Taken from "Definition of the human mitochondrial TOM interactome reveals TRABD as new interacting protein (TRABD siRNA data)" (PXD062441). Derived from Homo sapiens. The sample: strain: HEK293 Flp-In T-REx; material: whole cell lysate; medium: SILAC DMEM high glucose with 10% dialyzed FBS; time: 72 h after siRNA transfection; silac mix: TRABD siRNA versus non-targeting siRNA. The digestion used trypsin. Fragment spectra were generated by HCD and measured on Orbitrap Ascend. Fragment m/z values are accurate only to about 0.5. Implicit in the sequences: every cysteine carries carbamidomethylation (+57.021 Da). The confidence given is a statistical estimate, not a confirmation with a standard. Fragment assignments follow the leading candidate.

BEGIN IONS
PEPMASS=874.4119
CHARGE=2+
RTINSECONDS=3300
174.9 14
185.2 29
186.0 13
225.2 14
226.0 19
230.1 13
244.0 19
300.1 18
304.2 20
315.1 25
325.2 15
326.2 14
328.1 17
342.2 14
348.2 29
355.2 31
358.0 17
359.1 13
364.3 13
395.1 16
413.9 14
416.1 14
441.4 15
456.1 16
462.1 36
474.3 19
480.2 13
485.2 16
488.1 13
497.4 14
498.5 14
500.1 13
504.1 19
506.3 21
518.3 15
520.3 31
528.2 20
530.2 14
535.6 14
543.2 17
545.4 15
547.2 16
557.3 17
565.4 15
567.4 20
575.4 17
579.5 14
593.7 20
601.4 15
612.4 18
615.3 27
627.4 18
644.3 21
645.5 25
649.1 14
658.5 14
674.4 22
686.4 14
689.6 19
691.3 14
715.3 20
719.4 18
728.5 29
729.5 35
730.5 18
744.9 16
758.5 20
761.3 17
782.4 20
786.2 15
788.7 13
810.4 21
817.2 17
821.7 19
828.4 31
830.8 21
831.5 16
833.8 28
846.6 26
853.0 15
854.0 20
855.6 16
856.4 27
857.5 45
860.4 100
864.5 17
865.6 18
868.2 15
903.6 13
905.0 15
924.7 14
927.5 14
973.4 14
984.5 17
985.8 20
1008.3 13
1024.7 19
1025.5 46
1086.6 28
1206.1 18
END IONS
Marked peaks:
- 185.2: y1
- 348.2: y2
- 520.3: y4
- 860.4: y7
- 973.4: y8
- 1086.6: y9
- 304.2: b3
- 644.3: b6-H2O
- 865.6: parent-H2O(2+)
Putative peptide: SSEMNILIPQDGDYR(+10.01) (prob. 99%)
PTMs: a heavy SILAC label on R15 | Molecular formula: C67[13C]6H116N16[15N]4O27S | Theoretical neutral mass: 1746.8122 Da | Mass error: -1.7 ppm | Share of listed intensity explained: 15% | Cleavages seen: 7 of 14 | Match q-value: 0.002 | Protein's organism: Homo sapiens | Measured neutral mass: 1746.809 Da | Order not fixed by the main ion series: S1-E3, M4-I6, P9-D11, G12-D13